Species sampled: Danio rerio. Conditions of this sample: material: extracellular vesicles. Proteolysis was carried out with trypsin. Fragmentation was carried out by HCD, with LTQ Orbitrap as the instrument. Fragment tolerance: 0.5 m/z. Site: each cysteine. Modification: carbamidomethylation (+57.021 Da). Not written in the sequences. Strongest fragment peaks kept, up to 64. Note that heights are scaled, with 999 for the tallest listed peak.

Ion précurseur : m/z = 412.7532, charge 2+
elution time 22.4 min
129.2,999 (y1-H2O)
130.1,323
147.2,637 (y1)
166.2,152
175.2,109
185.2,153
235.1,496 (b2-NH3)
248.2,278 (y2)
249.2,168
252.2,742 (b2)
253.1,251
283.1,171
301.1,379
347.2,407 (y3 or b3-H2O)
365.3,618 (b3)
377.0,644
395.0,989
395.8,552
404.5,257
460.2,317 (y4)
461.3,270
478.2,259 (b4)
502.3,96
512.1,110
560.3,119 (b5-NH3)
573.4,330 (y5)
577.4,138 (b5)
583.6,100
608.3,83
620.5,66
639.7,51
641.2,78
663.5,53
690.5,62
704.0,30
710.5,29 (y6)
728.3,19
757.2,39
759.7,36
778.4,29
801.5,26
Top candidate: NHIIVTK
ID confidence: 0.99
Other possibilities: -
Chemical formula: C37H65N11O10
Calculated mass: 823.4916 Da
Precursor error: +0.3 ppm
Cleavages seen: 6 of 6
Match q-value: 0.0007
Cleavage: one end was not made by the enzyme